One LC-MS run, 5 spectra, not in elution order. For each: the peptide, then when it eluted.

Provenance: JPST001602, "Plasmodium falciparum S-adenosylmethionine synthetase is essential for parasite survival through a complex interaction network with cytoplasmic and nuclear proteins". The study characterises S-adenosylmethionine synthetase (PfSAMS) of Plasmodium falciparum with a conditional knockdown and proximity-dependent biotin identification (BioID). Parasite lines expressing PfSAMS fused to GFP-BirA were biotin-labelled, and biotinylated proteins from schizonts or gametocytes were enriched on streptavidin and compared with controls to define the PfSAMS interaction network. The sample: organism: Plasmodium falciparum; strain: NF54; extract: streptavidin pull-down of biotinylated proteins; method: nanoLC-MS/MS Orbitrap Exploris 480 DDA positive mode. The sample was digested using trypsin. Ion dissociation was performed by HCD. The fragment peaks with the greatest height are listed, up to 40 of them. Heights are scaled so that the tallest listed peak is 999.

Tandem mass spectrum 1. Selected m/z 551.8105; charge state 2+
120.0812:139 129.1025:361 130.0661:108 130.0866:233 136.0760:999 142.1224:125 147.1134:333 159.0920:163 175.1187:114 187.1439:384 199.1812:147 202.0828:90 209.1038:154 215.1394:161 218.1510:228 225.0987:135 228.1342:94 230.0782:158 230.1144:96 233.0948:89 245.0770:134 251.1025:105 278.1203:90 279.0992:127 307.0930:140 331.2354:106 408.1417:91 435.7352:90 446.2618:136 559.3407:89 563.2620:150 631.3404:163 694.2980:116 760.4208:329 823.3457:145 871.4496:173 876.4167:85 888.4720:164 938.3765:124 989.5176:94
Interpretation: LTQSNIDIAK, very strong, 99%
Peak identities: 147.1134 is y1, 218.1510 is y2, 331.2354 is y3, 446.2618 is y4, 559.3407 is y5, 760.4208 is y7, 888.4720 is y8, 989.5176 is y9, 215.1394 is b2, 129.1025 is y1-H2O, 130.0866 is y1-NH3, 871.4496 is y8-NH3, 435.7352 is y8-H2O(2+), 187.1439 is a2
Eluted at 21.0 min

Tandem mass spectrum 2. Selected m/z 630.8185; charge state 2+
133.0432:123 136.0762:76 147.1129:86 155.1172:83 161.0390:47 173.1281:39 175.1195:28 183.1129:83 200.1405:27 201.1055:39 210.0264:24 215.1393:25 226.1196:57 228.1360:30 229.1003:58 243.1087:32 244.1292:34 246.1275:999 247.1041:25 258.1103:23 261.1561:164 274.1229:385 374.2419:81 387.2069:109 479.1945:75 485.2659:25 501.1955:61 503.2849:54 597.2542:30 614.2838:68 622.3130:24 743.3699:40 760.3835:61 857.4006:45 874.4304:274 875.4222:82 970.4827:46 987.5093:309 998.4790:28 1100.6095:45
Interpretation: C[+57.0215]LLNQEEINK, very strong, 99%
Peak identities: 147.1129 is y1, 261.1561 is y2, 374.2419 is y3, 503.2849 is y4, 760.3835 is y6, 874.4304 is y7, 987.5093 is y8, 1100.6095 is y9, 274.1229 is b2, 387.2069 is b3, 244.1292 is y2-NH3, 485.2659 is y4-H2O, 743.3699 is y6-NH3, 857.4006 is y7-NH3, 970.4827 is y8-NH3, 133.0432 is a1, 246.1275 is a2, 622.3130 is parent-NH3(2+), 200.1405 is internal LN-CO, 228.1360 is internal LN, 243.1087 is internal NQ, 258.1103 is internal QE, 501.1955 is internal NQEE
Eluted at 22.3 min

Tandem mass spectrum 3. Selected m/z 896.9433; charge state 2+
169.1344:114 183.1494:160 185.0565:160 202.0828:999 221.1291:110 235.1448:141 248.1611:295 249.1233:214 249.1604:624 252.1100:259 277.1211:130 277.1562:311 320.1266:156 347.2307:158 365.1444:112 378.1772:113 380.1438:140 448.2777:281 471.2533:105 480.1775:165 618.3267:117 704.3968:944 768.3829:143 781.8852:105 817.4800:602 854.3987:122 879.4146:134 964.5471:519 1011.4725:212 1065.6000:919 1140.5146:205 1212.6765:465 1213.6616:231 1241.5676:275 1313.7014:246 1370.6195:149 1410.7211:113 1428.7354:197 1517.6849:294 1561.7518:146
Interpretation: SNYDTFTFLGAQTVTK, very strong, 99%
Peak identities: 248.1611 is y2, 347.2307 is y3, 448.2777 is y4, 704.3968 is y7, 817.4800 is y8, 964.5471 is y9, 1065.6000 is y10, 1212.6765 is y11, 1313.7014 is y12, 1428.7354 is y13, 202.0828 is b2, 365.1444 is b3, 480.1775 is b4, 1410.7211 is y13-H2O, 185.0565 is b2-NH3, 221.1291 is internal TF-CO, 249.1233 is internal TF, 380.1438 is internal YDT
Eluted at 34.5 min

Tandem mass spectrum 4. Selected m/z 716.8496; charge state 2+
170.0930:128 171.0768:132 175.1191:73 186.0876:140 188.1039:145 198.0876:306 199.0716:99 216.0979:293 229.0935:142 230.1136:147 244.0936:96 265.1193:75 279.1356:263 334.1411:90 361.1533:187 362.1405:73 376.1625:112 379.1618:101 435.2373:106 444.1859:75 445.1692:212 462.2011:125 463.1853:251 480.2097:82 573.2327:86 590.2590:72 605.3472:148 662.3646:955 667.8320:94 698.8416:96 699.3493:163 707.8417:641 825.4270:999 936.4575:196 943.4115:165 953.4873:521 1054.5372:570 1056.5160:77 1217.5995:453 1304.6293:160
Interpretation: QSYTQYGGLRPY, very strong, 99%
Peak identities: 279.1356 is y2, 435.2373 is y3, 605.3472 is y5, 662.3646 is y6, 825.4270 is y7, 953.4873 is y8, 1054.5372 is y9, 1217.5995 is y10, 1304.6293 is y11, 216.0979 is b2, 379.1618 is b3, 480.2097 is b4, 936.4575 is y8-NH3, 198.0876 is b2-H2O, 199.0716 is b2-NH3, 361.1533 is b3-H2O, 362.1405 is b3-NH3, 462.2011 is b4-H2O, 463.1853 is b4-NH3, 590.2590 is b5-H2O, 188.1039 is a2, 707.8417 is parent-H2O(2+), 230.1136 is internal TQ, 265.1193 is internal YT
Eluted at 25.5 min

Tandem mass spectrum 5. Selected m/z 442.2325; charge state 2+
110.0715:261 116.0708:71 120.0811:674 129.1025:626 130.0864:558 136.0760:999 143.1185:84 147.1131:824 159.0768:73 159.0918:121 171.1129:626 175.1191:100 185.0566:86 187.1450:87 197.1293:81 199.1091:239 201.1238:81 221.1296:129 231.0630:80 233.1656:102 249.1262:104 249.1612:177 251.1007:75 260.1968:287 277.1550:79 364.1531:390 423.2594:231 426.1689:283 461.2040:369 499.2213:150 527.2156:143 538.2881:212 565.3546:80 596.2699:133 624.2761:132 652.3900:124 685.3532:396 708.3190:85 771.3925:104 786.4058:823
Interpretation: PTFDYIK, very strong, 99%
Peak identities: 147.1131 is y1, 260.1968 is y2, 423.2594 is y3, 538.2881 is y4, 685.3532 is y5, 786.4058 is y6, 199.1091 is b2, 461.2040 is b4, 129.1025 is y1-H2O, 130.0864 is y1-NH3, 171.1129 is a2, 221.1296 is internal TF-CO, 249.1262 is internal TF, 249.1612 is internal YI-CO, 277.1550 is internal YI, 364.1531 is internal TFD, 426.1689 is internal FDY, 527.2156 is internal TFDY, 120.0811 is imm(F), 136.0760 is imm(Y)
Eluted at 25.3 min